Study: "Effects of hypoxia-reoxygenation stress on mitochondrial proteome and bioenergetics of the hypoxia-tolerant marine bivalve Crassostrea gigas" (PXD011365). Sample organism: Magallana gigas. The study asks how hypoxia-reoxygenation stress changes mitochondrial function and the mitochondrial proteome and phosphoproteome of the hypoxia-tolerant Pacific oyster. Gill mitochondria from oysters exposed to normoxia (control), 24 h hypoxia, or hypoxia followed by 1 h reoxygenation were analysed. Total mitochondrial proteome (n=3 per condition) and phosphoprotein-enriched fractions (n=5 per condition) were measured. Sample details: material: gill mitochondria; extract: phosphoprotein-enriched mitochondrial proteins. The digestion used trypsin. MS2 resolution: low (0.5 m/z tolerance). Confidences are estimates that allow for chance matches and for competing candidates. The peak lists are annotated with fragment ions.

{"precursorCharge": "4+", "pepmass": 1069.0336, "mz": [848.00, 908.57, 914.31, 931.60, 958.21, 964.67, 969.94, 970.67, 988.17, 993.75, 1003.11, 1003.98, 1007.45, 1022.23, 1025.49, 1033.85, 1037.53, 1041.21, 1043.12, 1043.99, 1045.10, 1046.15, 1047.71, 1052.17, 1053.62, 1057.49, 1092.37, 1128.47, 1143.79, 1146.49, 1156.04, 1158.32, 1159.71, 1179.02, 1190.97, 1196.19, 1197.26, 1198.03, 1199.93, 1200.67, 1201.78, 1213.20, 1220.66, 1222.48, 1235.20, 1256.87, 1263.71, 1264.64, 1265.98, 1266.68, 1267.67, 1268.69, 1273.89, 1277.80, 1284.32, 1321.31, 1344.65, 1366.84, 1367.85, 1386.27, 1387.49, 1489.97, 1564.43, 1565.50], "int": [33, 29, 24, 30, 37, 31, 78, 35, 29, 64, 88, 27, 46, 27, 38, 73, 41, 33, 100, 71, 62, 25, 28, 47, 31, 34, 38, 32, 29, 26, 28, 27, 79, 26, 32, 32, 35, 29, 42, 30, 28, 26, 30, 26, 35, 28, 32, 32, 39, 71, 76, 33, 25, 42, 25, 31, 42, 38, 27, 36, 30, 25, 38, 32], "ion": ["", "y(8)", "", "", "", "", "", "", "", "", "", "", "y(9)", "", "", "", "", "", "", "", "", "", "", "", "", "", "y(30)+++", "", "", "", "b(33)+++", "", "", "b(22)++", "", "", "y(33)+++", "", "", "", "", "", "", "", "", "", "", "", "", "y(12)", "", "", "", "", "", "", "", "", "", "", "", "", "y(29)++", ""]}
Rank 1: LPDGTSLLNSFPSSDTLQC(cam)VHSVVSQHVGSDVTLSTVYPK as its M+1 isotope (75%); LPDGTSLLN(deam)SFPSSDTLQC(cam)VHSVVSQHVGSDVTLSTVYPK (5%); LPDGTSLLNSFPSSDTLQC(cam)VHSVVSQ(deam)HVGSDVTLSTVYPK (5%)